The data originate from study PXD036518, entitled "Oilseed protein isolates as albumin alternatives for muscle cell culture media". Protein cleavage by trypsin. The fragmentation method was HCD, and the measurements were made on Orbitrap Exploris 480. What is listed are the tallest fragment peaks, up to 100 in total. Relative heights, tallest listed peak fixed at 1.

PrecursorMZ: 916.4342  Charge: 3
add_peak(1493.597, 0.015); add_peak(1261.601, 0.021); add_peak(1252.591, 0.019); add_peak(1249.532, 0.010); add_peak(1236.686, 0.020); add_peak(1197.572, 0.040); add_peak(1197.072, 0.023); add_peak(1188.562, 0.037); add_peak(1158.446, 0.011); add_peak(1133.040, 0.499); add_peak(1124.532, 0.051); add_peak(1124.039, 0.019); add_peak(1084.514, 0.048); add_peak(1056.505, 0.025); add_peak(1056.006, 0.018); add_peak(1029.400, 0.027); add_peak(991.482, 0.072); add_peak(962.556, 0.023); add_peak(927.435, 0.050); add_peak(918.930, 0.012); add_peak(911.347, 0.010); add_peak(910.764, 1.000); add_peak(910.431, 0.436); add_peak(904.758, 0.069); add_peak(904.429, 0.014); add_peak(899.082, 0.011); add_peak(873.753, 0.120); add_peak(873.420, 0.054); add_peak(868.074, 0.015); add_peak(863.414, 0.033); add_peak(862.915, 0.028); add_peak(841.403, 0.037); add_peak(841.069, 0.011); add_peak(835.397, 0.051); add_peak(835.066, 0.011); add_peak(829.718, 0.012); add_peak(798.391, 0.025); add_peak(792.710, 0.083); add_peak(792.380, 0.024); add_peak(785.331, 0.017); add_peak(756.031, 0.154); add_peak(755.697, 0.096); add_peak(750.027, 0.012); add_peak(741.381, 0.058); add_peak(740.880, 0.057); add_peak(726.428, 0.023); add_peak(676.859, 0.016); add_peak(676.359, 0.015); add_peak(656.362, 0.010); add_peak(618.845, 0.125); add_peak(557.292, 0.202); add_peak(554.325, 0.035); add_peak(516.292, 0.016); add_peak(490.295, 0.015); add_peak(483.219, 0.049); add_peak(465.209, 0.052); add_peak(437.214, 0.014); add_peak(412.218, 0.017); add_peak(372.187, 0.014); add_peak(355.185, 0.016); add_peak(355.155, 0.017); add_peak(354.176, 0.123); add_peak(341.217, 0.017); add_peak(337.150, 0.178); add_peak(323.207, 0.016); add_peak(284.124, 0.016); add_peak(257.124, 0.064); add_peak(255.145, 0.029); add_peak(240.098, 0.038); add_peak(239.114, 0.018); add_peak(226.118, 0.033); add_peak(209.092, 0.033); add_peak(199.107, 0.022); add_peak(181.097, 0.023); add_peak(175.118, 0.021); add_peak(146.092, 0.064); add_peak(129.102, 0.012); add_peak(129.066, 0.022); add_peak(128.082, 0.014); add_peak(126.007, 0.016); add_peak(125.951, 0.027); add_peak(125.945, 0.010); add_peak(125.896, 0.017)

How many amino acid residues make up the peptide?
Its length is 23 residues.

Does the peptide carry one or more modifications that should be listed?
Modifications to report: none.

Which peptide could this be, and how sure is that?
EPQQPGEKEEDEDEQPRPIPFPR
Certainty: firm, 99%
Not ruled out: none in contention

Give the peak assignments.
175.118 = y1 | 199.107 = a2 | 209.092 = b2-H2O | 226.118 = int PQ | 255.145 = y2-NH3 | 257.124 = int QQ | 284.124 = int PGE | 337.150 = b3-H2O | 354.176 = int PQQ | 412.218 = int PGEK | 465.209 = b4-H2O | 483.219 = b4 | 490.295 = y8^2 | 516.292 = y4 | 554.325 = y9^2 | 618.845 = y10^2 | 676.359 = y11^2 | 676.859 = y11^2+i | 726.428 = y6 | 740.880 = y12^2 | 741.381 = y12^2+i | 798.391 = y13^2 | 841.069 = y21^3 | 862.915 = y14^2 | 863.414 = y14^2+i | 873.420 = y22^3 | 873.753 = y22^3+i | 910.431 = precursor-H2O^3 | 910.764 = precursor-NH3^3 | 918.930 = y15-NH3^2 | 927.435 = y15^2 | 962.556 = y8-NH3 | 991.482 = y16^2 | 1056.006 = y17^2 | 1056.505 = y17^2+i | 1084.514 = y18^2 | 1124.039 = y19-H2O^2 | 1124.532 = y19-NH3^2 | 1133.040 = y19^2 | 1188.562 = y20-NH3^2 | 1197.072 = y20^2 | 1197.572 = y20^2+i | 1236.686 = y10 | 1249.532 = b11-H2O | 1252.591 = y21-NH3^2 | 1493.597 = b13-H2O